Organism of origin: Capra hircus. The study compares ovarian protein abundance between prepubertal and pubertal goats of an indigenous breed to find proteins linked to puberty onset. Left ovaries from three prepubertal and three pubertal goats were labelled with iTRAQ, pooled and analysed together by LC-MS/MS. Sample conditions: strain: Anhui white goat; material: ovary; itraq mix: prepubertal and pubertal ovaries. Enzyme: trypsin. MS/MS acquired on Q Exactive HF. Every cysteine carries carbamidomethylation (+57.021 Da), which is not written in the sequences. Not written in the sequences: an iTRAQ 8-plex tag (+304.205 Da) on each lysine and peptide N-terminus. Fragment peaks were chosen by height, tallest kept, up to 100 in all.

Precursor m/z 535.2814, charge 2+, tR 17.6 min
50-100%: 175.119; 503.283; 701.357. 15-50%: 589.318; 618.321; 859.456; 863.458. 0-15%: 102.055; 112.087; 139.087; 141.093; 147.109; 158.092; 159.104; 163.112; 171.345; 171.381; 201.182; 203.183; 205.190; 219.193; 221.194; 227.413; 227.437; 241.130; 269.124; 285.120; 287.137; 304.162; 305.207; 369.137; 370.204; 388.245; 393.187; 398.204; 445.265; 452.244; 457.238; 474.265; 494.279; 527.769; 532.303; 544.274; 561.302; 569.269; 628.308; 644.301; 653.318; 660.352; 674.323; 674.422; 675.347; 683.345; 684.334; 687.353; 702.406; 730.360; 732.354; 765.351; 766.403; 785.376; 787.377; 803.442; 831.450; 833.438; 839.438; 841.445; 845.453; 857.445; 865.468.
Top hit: M(+15.99)GSGIER - 99%
Elemental formula: C36[13C]7H76N13[15N]O15S
Calculated monoisotopic mass: 1068.5540 Da
Error: -5.4 ppm
Bonds covered: 6 of 6
Observed mass: 1068.548 Da
Annotation:
175.119 → y1
304.162 → y2
474.265 → y4
561.302 → y5
618.321 → y6
452.244 → b1
653.318 → b4
766.403 → b5
158.092 → y1-17
287.137 → y2-17
457.238 → y4-17
544.274 → y5-17
532.303 → b3-64
702.406 → b5-64
831.450 → b6-64
503.283 → parent-64^2
102.055 → imm E
112.087 → imm R-17